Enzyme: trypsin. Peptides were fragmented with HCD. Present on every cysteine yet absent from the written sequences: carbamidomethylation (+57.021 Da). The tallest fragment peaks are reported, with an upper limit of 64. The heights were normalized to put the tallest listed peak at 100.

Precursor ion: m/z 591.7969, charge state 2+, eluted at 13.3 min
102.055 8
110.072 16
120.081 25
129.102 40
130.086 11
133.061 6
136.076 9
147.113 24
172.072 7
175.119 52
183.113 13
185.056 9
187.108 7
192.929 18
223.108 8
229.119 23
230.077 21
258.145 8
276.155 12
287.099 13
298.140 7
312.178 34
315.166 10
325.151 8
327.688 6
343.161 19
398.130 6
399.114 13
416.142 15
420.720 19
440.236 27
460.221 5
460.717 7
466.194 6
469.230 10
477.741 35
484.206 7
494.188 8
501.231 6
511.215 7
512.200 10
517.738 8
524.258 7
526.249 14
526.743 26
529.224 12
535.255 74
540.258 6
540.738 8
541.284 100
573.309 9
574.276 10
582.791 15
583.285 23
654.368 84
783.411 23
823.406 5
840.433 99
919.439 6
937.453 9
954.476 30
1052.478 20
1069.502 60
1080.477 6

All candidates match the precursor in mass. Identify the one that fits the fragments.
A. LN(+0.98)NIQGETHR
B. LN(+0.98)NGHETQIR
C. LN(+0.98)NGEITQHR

LN(+0.98)NGEITQHR, option C. Matching b and y ions: 10 for A, 10 for B and 16 for C.

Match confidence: 0.99
Matched peaks:
ion	m/z
imm(E)	102.055
imm(H)	110.072
internal-NG	172.072
y(1)+	175.119
b(2)+	229.119
internal-N(+0.98)N	230.077
internal-N(+0.98)NG	287.099
y(2)+	312.178
a(3)+	315.166
b(3)-H2O+	325.151
y(5)++	327.688
b(3)+	343.161
internal-N(+0.98)NGE	416.142
y(7)++	420.720
y(3)+	440.236
y(8)-NH3++	469.230
y(8)++	477.741
a(5)+	501.231
b(5)-H2O+	511.215
b(5)-NH3+	512.200
y(4)-NH3+	524.258
y(9)-H2O++	526.249
y(9)-NH3++	526.743
b(5)+	529.224
y(9)++	535.255
y(4)+	541.284
parent-H2O++	582.791
parent-NH3++	583.285
y(5)+	654.368
y(6)+	783.411
y(7)-NH3+	823.406
y(7)+	840.433
y(8)-NH3+	937.453
y(8)+	954.476
y(9)-NH3+	1052.478
y(9)+	1069.502